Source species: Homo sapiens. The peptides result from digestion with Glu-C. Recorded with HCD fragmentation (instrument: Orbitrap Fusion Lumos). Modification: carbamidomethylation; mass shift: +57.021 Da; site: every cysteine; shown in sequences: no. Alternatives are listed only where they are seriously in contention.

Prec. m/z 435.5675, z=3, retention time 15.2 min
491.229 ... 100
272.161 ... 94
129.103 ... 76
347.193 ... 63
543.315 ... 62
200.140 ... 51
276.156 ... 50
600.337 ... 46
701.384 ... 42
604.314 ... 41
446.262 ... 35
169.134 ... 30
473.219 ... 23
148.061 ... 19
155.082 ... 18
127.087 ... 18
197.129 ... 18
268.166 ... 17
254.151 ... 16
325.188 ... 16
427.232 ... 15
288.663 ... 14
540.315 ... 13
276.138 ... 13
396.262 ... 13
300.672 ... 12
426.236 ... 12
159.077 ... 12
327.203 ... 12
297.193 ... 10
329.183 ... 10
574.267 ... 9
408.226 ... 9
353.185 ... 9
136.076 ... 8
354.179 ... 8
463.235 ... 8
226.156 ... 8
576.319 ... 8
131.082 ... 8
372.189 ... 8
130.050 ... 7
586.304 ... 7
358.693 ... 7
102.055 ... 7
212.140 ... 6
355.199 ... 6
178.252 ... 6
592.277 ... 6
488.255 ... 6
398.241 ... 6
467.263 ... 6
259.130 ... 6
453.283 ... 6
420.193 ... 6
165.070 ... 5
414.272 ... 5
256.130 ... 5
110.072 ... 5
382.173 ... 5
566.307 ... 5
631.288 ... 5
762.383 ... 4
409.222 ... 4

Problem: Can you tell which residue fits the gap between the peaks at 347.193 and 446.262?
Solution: The step is 99.069; valine (V) has residue mass 99.068 and matches it.

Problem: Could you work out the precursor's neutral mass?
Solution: It is 1303.681 Da, since (m/z − 1.00728) × 3 gives that value.

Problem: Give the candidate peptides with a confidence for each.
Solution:
1. M[+15.9949]KGSAITGPVAKE (0.99)

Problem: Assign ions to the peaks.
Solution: 102.06 [immonium E], 127.09 [int GP-CO], 130.05 [y1-H2O], 131.08 [int SA-CO], 148.06 [y1], 155.08 [int GP], 159.08 [int SA], 169.13 [int PV-CO], 197.13 [int PV], 200.14 [int AK], 212.14 [b2-CH4SO], 254.15 [int GPV], 256.13 [int TGP], 259.13 [y2-NH3], 268.17 [int PVA], 272.16 [y5^2], 276.14 [b2], 276.16 [y2], 300.67 [y6^2], 325.19 [int GPVA], 329.18 [y3-H2O], 347.19 [y3], 353.19 [b7^2], 355.20 [int TGPV], 396.26 [int PVAK], 420.19 [b4], 427.23 [b5-CH4SO], 446.26 [y4], 463.24 [a5], 473.22 [b5-H2O], 491.23 [b5], 540.32 [b6-CH4SO], 543.32 [y5], 576.32 [a6], 586.30 [b6-H2O], 600.34 [y6], 604.31 [b6], 701.38 [y7], 762.38 [b8]